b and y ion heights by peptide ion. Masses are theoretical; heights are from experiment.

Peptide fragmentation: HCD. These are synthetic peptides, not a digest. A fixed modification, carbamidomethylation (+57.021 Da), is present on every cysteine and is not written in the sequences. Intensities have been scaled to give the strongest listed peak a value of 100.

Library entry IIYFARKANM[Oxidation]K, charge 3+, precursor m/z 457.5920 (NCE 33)
147.113,13 "y1"
227.175,18 "b2"
294.148,8 "y2"
390.239,1 "b3"
408.191,4 "y3"
417.734,8 "y7++"
479.228,3 "y4"
491.269,23 "y8++"
572.800,100 "y9++"
607.323,5 "y5"
629.342,33 "y10++"
763.424,2 "y6"
834.461,10 "y7"
981.530,8 "y8"
1144.593,2 "y9"

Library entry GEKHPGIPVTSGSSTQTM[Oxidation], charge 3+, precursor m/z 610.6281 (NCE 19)
166.053,58 "y1"
267.101,71 "y2"
360.195,7 "b7++"
395.159,3 "y3"
408.722,2 "b8++"
452.225,3 "b4"
458.256,17 "b9++"
508.780,12 "b10++"
552.296,10 "b11++"
580.807,4 "b12++"
624.323,3 "b13++"
667.839,4 "b14++"
670.271,1 "y6"
718.362,10 "b15++"
719.383,14 "b7"
782.392,100 "b16++"
814.325,4 "y8"
822.406,18 "y16++"
832.916,84 "b17++"
915.372,5 "y9"
1111.494,2 "y11"

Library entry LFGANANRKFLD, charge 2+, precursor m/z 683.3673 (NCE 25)
247.129,4 "y2"
261.160,29 "b2"
318.181,15 "b3"
389.218,8 "b4"
394.197,8 "y3"
486.772,19 "b9++"
522.292,5 "y4"
524.780,8 "y9++"
553.291,80 "y10++"
560.307,65 "b10++"
574.298,5 "b6"
616.849,100 "b11++"
626.825,63 "y11++"
678.393,5 "y5"
792.436,12 "y6"
863.473,12 "y7"
972.537,40 "b9"
977.516,24 "y8"
1048.553,7 "y9"
1105.575,53 "y10"
1119.606,9 "b10"

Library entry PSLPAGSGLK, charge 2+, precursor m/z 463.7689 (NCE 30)
147.113,10 "y1"
185.092,38 "b2"
260.197,2 "y2"
298.176,11 "b3"
315.184,6 "y7++"
317.218,2 "y3"
371.727,4 "y8++"
404.250,2 "y4"
461.272,6 "y5"
532.309,6 "y6"
629.362,100 "y7"
742.446,17 "y8"
829.478,24 "y9"

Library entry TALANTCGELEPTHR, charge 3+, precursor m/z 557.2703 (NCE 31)
173.092,60 "b2"
175.119,16 "y1"
255.643,17 "y4++"
286.176,17 "b3"
312.178,6 "y2"
357.213,8 "b4"
376.706,3 "y6++"
413.226,5 "y3"
469.738,3 "y8++"
471.256,4 "b5"
510.278,100 "y4"
549.753,13 "y9++"
600.277,20 "y10++"
639.321,27 "y5"
657.299,34 "y11++"
692.817,40 "y12++"
732.334,3 "b7"
749.359,38 "y13++"
752.405,24 "y6"
784.878,4 "y14++"
881.448,6 "y7"
918.399,3 "b9"
938.469,24 "y8"
1098.500,12 "y9"
1199.547,5 "y10"

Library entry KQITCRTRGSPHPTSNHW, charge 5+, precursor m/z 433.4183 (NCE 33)
205.097,39 "y1"
257.161,3 "b2"
342.156,26 "y2"
370.245,2 "b3"
371.169,100 "y6++"
396.880,7 "b10+++"
429.231,5 "b11+++"
444.740,2 "b7++"
456.199,5 "y3"
474.918,13 "b12+++"
507.269,2 "b13+++"
540.951,3 "b14+++"
543.231,24 "y4"
551.301,1 "b9++"
569.962,2 "b15+++"
594.817,7 "b10++"
607.976,5 "b16+++"
643.343,6 "b11++"
644.279,37 "y5"
711.873,20 "b12++"
741.331,12 "y6"

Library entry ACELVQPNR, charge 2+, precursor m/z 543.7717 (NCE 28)
175.119,7 "y1"
232.075,56 "b2"
289.162,2 "y2"
307.174,1 "y5++"
361.118,45 "b3"
386.215,77 "y3"
474.202,26 "b4"
508.253,10 "y8++"
514.273,65 "y4"
573.270,11 "b5"
613.342,71 "y5"
701.329,3 "b6"
726.426,54 "y6"
855.468,100 "y7"
1015.499,1 "y8"